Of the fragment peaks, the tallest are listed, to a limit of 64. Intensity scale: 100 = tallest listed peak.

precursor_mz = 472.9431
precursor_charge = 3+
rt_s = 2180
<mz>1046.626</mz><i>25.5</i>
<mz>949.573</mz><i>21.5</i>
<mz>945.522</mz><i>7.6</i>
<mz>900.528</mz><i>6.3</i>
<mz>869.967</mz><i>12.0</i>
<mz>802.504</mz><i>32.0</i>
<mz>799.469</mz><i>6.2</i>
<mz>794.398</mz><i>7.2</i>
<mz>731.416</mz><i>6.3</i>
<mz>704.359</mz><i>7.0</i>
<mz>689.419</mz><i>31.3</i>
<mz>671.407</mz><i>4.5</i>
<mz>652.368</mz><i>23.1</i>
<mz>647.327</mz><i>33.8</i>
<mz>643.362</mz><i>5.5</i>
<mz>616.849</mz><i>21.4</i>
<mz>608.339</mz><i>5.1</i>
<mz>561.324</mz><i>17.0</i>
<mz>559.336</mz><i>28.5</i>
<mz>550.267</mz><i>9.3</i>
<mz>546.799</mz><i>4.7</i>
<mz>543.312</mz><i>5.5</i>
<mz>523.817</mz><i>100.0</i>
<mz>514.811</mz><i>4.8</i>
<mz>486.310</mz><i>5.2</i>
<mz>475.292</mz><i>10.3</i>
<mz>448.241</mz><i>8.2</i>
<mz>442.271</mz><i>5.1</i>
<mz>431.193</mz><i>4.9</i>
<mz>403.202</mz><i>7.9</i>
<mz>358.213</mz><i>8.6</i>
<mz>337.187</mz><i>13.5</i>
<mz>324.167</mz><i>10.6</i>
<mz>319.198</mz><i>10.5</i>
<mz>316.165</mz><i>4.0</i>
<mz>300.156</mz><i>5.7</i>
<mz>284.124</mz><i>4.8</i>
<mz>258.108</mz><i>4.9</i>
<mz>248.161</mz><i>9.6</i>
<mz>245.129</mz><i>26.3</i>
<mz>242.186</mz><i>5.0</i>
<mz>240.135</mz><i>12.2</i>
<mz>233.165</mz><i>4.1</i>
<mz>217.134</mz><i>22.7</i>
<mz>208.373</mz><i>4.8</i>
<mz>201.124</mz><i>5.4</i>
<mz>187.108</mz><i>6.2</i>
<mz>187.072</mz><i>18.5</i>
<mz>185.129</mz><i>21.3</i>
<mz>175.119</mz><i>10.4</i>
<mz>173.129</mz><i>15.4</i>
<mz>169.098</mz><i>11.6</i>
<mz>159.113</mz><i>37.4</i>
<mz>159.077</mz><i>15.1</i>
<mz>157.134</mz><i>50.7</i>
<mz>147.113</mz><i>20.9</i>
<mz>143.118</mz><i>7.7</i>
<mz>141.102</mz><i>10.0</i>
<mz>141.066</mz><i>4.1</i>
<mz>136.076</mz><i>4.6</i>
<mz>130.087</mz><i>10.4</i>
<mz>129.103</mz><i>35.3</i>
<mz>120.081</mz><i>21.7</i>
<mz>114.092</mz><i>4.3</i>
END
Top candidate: LADAPFIKIEATK
Conf.: 99%
Other candidates: none in contention
Mods: none
Calculated mass: 1415.8024 Da
Explained intensity: 73%
Measured neutral mass: 1415.807 Da
Order taken from the database: none
Matched peaks: 120.081: immonium F | 129.103: y1-H2O | 130.087: y1-NH3 | 141.102: int. AP-CO | 147.113: y1 | 157.134: a2 | 159.077: int. AD-CO | 169.098: int. AP | 185.129: b2 | 187.072: int. AD | 217.134: int. PF-CO | 242.186: int. IK | 245.129: int. PF | 248.161: y2 | 258.108: int. ADA | 284.124: int. DAP | 300.156: b3 | 316.165: int. APF | 319.198: y3 | 358.213: int. PFI | 431.193: int. DAPF | 448.241: y4 | 475.292: y8 2+ | 486.310: int. PFIK | 514.811: y9-H2O 2+ | 523.817: y9 2+ | 543.312: y5-H2O | 559.336: y10 2+ | 561.324: y5 | 608.339: y11-NH3 2+ | 616.849: y11 2+ | 643.362: y12-H2O 2+ | 652.368: y12 2+ | 671.407: y6-H2O | 689.419: y6 | 802.504: y7 | 949.573: y8 | 1046.626: y9

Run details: The material is from Burkholderia sp. H5.7(2011). Digest: trypsin. Data acquired on Q Exactive.